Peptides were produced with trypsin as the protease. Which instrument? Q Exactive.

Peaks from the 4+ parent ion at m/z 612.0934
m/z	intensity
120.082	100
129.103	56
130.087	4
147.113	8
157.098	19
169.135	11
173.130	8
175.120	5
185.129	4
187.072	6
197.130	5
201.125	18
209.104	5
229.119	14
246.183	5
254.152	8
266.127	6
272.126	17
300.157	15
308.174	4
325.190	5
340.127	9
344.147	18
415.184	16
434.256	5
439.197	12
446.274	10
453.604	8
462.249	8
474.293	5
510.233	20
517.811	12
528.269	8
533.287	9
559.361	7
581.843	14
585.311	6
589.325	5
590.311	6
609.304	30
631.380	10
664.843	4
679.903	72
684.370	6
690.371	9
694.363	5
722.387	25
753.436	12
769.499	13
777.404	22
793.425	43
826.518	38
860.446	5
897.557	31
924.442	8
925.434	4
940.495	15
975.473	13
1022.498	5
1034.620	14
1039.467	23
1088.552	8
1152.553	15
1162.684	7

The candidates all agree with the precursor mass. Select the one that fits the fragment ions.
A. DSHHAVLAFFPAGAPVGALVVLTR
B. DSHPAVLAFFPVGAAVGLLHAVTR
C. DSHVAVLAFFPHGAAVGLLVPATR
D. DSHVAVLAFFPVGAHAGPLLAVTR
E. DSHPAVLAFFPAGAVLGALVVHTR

D

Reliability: firm, 99%
Annotation: 120.082 [imm F], 129.103 [internal VG-28], 157.098 [internal VG], 169.135 [internal PV-28], 173.130 [internal VT-28], 175.120 [y1], 185.129 [internal LA], 197.130 [internal PV], 201.125 [internal VT], 209.104 [internal AH], 254.152 [internal PVG], 266.127 [internal GAH], 308.174 [internal HVA], 325.190 [internal PVGA], 340.127 [b3], 439.197 [b4], 446.274 [y4], 453.604 [y14^3], 462.249 [internal PVGAH], 510.233 [b5], 517.811 [y10^2], 533.287 [internal PVGAHA], 559.361 [y5], 581.843 [y12^2], 609.304 [b6], 631.380 [y13^2], 679.903 [y14^2], 722.387 [b7], 753.436 [y15^2], 769.499 [y7], 793.425 [b8], 826.518 [y8], 897.557 [y9], 940.495 [b9], 1034.620 [y10], 1162.684 [y12]